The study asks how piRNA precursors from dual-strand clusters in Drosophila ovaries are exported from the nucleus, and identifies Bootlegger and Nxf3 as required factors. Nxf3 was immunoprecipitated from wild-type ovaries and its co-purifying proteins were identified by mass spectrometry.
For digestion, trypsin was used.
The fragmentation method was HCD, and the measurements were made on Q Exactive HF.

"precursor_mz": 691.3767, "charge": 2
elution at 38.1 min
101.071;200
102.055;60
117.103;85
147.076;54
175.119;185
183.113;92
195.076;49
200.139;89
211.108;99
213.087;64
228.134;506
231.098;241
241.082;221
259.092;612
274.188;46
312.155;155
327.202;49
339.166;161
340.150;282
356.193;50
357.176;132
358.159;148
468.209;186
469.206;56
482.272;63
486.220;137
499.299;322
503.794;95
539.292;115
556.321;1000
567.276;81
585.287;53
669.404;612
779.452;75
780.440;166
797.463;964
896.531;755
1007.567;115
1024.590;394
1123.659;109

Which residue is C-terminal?
Arginine (R).

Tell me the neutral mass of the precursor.
Multiplying (m/z − 1.00728) by 2 gives a neutral mass of 1380.739 Da.

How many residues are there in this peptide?
Peptide length = 12 residues.

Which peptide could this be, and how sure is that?
EEVQVQLGPQVR
Estimated probability: 99%
Competing matches: none in contention

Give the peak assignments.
[(175.119, "y_1+ +R"), (274.188, "y_2+ +V"), (499.299, "y_4+ +PQ"), (556.321, "y_5+ +G"), (669.404, "y_6+ +L"), (797.463, "y_7+ +Q"), (896.531, "y_8+ +V"), (1024.590, "y_9+ +Q"), (1123.659, "y_10+ +V"), (259.092, "b_2+ +EE"), (358.159, "b_3+ +V"), (486.220, "b_4+ +Q"), (585.287, "b_5+ +V"), (482.272, "y_4-NH3+"), (539.292, "y_5-NH3+"), (780.440, "y_7-NH3+"), (1007.567, "y_9-NH3+"), (241.082, "b_2-H2O+"), (340.150, "b_3-H2O+"), (468.209, "b_4-H2O+"), (567.276, "b_5-H2O+"), (102.055, "a_1+"), (231.098, "a_2+"), (200.139, "int VQ-CO"), (228.134, "int VQ"), (327.202, "int VQV"), (339.166, "int EVQ-H2O"), (356.193, "int QVQ"), (357.176, "int EVQ"), (101.071, "imm. Q")]

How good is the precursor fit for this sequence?
Calculated m/z 691.3753 implies an error of +2.0 ppm.

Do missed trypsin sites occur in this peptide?
No.